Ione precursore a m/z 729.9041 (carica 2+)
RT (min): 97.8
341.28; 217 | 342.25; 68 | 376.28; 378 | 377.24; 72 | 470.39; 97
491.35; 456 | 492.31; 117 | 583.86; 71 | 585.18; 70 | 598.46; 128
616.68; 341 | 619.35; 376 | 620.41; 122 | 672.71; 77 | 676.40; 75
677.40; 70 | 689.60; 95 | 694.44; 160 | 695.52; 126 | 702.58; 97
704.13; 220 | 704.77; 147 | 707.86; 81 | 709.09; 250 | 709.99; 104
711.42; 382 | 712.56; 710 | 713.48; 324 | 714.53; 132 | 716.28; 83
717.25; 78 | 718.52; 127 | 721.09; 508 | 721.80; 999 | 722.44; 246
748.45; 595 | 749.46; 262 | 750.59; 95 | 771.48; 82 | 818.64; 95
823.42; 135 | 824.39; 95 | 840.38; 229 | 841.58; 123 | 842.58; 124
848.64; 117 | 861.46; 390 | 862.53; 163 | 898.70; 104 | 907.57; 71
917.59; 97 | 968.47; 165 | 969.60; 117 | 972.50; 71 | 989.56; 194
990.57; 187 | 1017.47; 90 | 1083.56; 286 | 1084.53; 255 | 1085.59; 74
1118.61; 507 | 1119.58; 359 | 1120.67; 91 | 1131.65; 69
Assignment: NLIEQLEQDK[TMT6plex], probability 99%
PTMs: a TMT 6/10/11-plex tag on K10
Molecular formula: C60[13C]4H108N15[15N]O22
Calculated monoisotopic mass: 1457.7929 Da
Error: +0.5 ppm
Bond coverage: 8 of 9
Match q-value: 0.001
Protein: Golgin subfamily A member 4 (GOLGA4, Q13439)
Location: 353-362
Protein's organism: Homo sapiens
Neutral mass: 1457.794 Da
Stretches of unproven order: N1-L2
Explained peaks: 376.28 (y1), 491.35 (y2), 619.35 (y3), 748.45 (y4), 861.46 (y5), 989.56 (y6), 1118.61 (y7), 616.68 (y8²⁺), 341.28 (b3), 470.39 (b4), 598.46 (b5), 711.42 (b6), 840.38 (b7), 968.47 (b8), 1083.56 (b9), 972.50 (y6-NH3), 694.44 (b6-NH3), 823.42 (b7-NH3), 721.09 (prec-H2O²⁺), 377.24 (y1 13C), 492.31 (y2 13C), 620.41 (y3 13C), 749.46 (y4 13C), 841.58 (b7 13C), 862.53 (y5 13C), 969.60 (b8 13C), 1119.58 (y7 13C)

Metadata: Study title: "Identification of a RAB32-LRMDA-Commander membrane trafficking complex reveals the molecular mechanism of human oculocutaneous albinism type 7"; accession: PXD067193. Organism of origin: Homo sapiens. Sample details: material: GFP-trap pulldown from cultured cells; treatment: GFP-trap pull-down; method: TMT 10plex, high-pH fractionated, SPS-MS3, Proteome Discoverer result file. The digestion used trypsin. Fragment ions were generated by CID. Expect fragment mass errors of up to 0.5 m/z.